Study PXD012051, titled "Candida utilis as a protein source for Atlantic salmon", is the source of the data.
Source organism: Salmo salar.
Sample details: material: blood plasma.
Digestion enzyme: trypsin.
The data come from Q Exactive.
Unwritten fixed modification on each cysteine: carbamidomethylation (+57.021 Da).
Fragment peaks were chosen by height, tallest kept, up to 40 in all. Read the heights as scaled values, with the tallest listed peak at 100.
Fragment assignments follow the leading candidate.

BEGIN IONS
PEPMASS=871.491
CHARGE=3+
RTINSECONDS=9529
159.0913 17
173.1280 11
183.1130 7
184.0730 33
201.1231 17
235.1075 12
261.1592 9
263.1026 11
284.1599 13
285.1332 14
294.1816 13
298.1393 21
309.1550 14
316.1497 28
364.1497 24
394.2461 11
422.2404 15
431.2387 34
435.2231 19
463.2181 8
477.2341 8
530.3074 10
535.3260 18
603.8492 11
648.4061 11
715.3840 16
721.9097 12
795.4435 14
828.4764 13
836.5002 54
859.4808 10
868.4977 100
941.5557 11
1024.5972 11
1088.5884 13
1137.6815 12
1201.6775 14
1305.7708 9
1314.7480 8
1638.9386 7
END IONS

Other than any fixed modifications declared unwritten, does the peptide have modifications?
Yes, the peptide carries oxidation on M15.

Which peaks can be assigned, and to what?
mz,ion
294.1816,y2 +FK
431.2387,y3 +H
530.3074,y4 +V
715.3840,y6 +NA
828.4764,y7 +I
941.5557,y8 +L
1088.5884,y9 +M[+15.9949]
1201.6775,y10 +L
1314.7480,y11 +L
1638.9386,y14 +PNL
868.4977,y15++ +P
201.1231,b2 +VT
316.1497,b3 +D
463.2181,b4 +F
1024.5972,y9-CH4SO
1137.6815,y10-CH4SO
836.5002,y15-CH4SO++
183.1130,b2-H2O
298.1393,b3-H2O
173.1280,a2
435.2231,a4
235.1075,internal-DF-CO
261.1592,internal-FL
263.1026,internal-DF
285.1332,internal-HF
309.1550,internal-PPN
364.1497,internal-TDF
422.2404,internal-LPPN
477.2341,internal-TDFL
535.3260,internal-PPNLL
648.4061,internal-PPNLLL

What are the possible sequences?
VTDFLTSLPPNLLLM[+15.9949]LINAVHFK
Conf.: 99%
Alternative assignments: none close

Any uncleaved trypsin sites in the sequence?
Zero.

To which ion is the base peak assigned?
Assignment for m/z 868.4977: y15++, i.e. the last 15 residues (PPNLLLMLINAVHFK), charge 2+.